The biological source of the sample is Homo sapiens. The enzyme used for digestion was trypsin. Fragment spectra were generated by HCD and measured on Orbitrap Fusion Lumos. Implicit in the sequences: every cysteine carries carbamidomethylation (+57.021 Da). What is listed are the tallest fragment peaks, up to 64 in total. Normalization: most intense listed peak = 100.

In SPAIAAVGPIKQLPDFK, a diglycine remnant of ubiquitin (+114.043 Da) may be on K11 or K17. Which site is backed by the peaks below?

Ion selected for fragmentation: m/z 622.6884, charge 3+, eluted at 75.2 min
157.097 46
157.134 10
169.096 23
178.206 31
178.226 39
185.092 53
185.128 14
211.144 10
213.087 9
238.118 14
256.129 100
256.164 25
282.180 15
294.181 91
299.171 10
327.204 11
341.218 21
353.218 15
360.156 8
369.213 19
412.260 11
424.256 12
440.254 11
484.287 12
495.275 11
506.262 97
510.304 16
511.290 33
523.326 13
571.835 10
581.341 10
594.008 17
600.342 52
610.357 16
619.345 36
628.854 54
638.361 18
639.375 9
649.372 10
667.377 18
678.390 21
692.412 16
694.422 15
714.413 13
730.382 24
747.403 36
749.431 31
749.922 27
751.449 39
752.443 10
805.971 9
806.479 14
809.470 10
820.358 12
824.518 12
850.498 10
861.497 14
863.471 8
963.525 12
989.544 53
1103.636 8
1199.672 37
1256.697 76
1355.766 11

A fit to y2 at 294.181, y4 at 506.262 and y5 at 619.345 is obtained with K11 and not with K17. Localized to K11: SPAIAAVGPIK[GG]QLPDFK.

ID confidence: very strong
Ions assigned: 157.097 -> a2; 157.134 -> internal-AI-CO; 169.096 -> internal-PA; 185.092 -> b2; 185.128 -> internal-AI; 211.144 -> internal-PI; 213.087 -> internal-PD; 238.118 -> b3-H2O; 256.129 -> b3; 256.164 -> internal-AIA; 282.180 -> internal-PAI; 294.181 -> y2; 299.171 -> internal-AAVG; 327.204 -> internal-AIAA; 341.218 -> a4; 353.218 -> internal-PAIA; 360.156 -> internal-PDF; 369.213 -> b4; 424.256 -> internal-PAIAA; 440.254 -> b5; 484.287 -> internal-IK[GG]Q; 495.275 -> y7^2; 506.262 -> y4; 510.304 -> internal-GPIK[GG]; 511.290 -> b6; 523.326 -> internal-PAIAAV; 581.341 -> internal-PIK[GG]Q; 600.342 -> y9^2; 610.357 -> b7; 619.345 -> y5; 628.854 -> y10^2; 649.372 -> b8-H2O; 667.377 -> b8; 678.390 -> y11^2; 694.422 -> internal-PIK[GG]QL; 730.382 -> y6-NH3; 747.403 -> y6; 749.431 -> y13^2; 805.971 -> y14^2; 806.479 -> y14^2 isotope; 989.544 -> y7; 1199.672 -> y9; 1256.697 -> y10; 1355.766 -> y11